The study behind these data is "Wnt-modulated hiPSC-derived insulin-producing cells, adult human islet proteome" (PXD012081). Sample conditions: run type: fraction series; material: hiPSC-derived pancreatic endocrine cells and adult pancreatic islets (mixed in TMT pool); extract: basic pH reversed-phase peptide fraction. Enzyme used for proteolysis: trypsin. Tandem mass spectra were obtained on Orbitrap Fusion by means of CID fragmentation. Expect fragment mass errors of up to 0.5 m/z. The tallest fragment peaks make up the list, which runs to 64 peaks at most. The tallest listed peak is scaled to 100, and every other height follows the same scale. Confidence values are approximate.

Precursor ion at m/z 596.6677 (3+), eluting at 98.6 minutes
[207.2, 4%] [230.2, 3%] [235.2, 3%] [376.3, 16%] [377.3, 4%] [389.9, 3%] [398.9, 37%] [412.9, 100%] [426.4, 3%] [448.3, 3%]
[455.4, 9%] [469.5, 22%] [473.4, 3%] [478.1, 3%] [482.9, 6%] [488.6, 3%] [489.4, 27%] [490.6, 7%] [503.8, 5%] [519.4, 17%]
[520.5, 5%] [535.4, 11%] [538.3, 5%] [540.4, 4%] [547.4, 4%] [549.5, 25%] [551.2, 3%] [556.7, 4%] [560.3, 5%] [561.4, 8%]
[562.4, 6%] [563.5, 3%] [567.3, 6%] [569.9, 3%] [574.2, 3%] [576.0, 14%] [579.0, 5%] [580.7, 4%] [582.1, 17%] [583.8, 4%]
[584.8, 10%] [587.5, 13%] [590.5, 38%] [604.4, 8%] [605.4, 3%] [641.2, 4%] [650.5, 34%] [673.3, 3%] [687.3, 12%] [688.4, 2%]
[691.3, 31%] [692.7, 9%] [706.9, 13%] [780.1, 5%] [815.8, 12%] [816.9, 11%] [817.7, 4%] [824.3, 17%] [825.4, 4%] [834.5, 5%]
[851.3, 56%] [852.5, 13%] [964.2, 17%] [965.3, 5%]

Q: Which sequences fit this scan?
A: [TMT6plex]-FAAAPHIC[Carbamidomethyl]SDLK[TMT6plex]
Certainty: 99%

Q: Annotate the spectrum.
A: y1 +K[TMT6plex] at 376.3 | y2 +L at 489.4 | y3 +D at 604.4 | y4 +S at 691.3 | y5 +C[Carbamidomethyl] at 851.3 | y6 +I at 964.2 | y6++ at 482.9 | y7++ +H at 551.2 | b2 +[TMT6plex]-FA at 448.3 | b3 +A at 519.4 | b5 +AP at 687.3 | b6 +H at 824.3 | b6++ at 412.9 | b7++ +I at 469.5 | b8++ +C[Carbamidomethyl] at 549.5 | b10++ +SD at 650.5 | y4-H2O at 673.3 | y2 isotope at 490.6 | b3 isotope at 520.5 | y3 isotope at 605.4 | b5 isotope at 688.4 | b6 isotope at 825.4 | y6 isotope at 965.3